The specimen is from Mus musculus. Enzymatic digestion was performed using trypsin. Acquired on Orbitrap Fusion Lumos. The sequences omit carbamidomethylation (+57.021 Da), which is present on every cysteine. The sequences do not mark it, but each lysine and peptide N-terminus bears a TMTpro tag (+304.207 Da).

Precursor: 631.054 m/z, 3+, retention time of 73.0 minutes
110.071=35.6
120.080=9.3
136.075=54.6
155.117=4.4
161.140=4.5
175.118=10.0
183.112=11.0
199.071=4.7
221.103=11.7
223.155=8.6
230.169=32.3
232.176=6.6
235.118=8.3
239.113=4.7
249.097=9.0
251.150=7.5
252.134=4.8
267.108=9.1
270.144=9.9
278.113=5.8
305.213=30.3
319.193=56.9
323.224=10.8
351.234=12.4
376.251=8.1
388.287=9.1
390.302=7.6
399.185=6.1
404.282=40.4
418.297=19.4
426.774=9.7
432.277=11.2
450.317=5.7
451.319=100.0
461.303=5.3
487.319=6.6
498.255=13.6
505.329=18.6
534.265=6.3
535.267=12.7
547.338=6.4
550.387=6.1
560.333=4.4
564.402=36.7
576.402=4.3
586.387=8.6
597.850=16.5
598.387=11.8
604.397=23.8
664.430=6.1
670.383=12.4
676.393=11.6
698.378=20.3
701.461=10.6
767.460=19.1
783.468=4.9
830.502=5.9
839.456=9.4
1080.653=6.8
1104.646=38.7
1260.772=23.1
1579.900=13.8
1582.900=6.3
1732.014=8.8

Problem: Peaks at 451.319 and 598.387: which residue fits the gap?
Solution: Observed difference: 147.068. Matching residue: phenylalanine (F). Residue mass: 147.068.

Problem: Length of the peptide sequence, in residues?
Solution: The peptide has 8 residues.

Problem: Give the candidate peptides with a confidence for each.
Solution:
1. KDVENVFK	98%

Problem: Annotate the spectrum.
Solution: 451.319 y1, 598.387 y2, 426.774 b2²⁺, 1080.653 b4, 597.850 b5²⁺, 120.080 F immonium, 305.213 intact tag